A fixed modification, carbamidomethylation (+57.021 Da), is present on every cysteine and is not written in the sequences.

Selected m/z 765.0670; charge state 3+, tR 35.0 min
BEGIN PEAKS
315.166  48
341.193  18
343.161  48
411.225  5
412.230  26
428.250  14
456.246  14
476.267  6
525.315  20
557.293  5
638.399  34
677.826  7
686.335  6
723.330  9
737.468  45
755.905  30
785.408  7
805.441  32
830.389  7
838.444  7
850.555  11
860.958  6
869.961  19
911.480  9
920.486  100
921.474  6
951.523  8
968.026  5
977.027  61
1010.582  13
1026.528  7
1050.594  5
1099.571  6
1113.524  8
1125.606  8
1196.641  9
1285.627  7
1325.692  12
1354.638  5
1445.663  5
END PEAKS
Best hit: unidentified

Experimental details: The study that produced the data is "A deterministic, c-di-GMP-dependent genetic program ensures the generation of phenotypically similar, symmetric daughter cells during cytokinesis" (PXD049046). The sample material stems from Myxococcus xanthus. Experimental condition: material: cells; treatment: biotin 100 µM and cephalexin 35 µg/ml; time: 4 h; medium: 1% CTT liquid medium; extract: streptavidin enrichment of biotinylated proteins, on-bead tryptic digest. The digestion used trypsin. Note that the data were acquired on Orbitrap Exploris 480 with HCD fragmentation.